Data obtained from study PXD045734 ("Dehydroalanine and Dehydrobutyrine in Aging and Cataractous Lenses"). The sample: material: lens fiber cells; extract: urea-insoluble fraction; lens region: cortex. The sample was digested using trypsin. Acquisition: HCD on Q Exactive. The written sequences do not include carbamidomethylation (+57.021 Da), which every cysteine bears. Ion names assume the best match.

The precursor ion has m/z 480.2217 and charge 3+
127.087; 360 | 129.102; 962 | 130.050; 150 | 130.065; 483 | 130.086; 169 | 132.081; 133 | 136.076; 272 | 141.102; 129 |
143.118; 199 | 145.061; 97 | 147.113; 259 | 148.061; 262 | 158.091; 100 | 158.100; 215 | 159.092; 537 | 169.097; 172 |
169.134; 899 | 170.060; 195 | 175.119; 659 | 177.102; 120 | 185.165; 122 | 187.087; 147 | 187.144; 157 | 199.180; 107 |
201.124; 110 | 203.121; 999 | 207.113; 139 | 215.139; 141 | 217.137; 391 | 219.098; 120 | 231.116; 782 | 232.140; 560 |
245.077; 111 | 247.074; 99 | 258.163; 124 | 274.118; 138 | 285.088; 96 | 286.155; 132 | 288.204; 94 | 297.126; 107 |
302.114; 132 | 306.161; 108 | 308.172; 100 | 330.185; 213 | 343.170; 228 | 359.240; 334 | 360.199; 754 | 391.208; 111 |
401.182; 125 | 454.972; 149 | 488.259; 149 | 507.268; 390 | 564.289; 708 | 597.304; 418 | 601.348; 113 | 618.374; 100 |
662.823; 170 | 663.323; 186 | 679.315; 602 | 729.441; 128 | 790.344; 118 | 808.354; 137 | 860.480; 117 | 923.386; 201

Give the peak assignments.
158.09  y1-NH3
159.09  immonium W
175.12  y1
203.12  a2
231.12  b2
232.14  y2
245.08  DE internal
274.12  WD-CO internal
286.16  VW internal
302.11  WD internal
330.19  b3
343.17  y3-NH3
360.20  y3
401.18  VWD internal
507.27  y4
564.29  y5
679.32  y6
790.34  y7-H2O
808.35  y7
923.39  y8

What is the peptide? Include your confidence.
MVVWDEDGFQGR
Probability correct: 0.99

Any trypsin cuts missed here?
No site was missed.

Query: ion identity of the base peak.
Identity of m/z 203.121: a2 - the first 2 residues (MV), charge 1+, minus CO.

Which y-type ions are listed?
y1, y2, y3, y4, y5, y6, y7 and y8.